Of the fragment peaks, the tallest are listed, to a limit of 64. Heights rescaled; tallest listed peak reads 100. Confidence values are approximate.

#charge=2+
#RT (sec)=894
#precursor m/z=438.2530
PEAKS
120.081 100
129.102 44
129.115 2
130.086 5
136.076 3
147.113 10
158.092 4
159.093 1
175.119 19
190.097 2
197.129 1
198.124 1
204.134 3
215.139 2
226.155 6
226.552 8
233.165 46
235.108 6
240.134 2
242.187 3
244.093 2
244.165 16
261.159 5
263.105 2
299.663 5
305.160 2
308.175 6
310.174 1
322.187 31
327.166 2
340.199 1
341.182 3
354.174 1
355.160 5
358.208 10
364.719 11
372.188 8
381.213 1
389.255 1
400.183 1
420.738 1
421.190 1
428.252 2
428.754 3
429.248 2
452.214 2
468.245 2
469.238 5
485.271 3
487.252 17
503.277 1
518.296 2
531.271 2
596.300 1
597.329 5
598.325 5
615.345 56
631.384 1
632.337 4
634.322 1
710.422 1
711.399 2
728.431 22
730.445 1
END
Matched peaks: y1 at 147.113, y2 at 244.165, y3 at 358.208, y4 at 487.252, y5 at 615.345, y5^2 at 308.175, y6 at 728.431, y6^2 at 364.719, b2 at 261.159, b3 at 389.255, b4 at 518.296, b5 at 632.337, y1-H2O at 129.102, y1-NH3 at 130.086, y2-H2O at 226.155, y3-H2O at 340.199, y3-NH3 at 341.182, y4-H2O at 469.238, y5-H2O at 597.329, y5-NH3 at 598.325, y5-NH3^2 at 299.663, y6-H2O at 710.422, y6-NH3 at 711.399, a2 at 233.165, parent-H2O^2 at 429.248, internal LK at 242.187, internal EN at 244.093, internal KEN-H2O at 354.174, internal KEN at 372.188, internal LKEN at 485.271, F immonium at 120.081
Best candidate: FLKENPK
Estimated confidence: 0.99
Modified residues: none
Chemical formula: C41H66N10O11
Monoisotopic mass: 874.4913 Da
Precursor error: +0.2 ppm
Matched intensity: 77%
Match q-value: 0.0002
Observed mass: 874.491 Da

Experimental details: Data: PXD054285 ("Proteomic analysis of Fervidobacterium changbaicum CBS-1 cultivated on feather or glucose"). The material is from Fervidobacterium changbaicum. The sample: strain: CBS-1; genome: CP026721. The proteins were cleaved with trypsin. Source instrument: Orbitrap Exploris 480.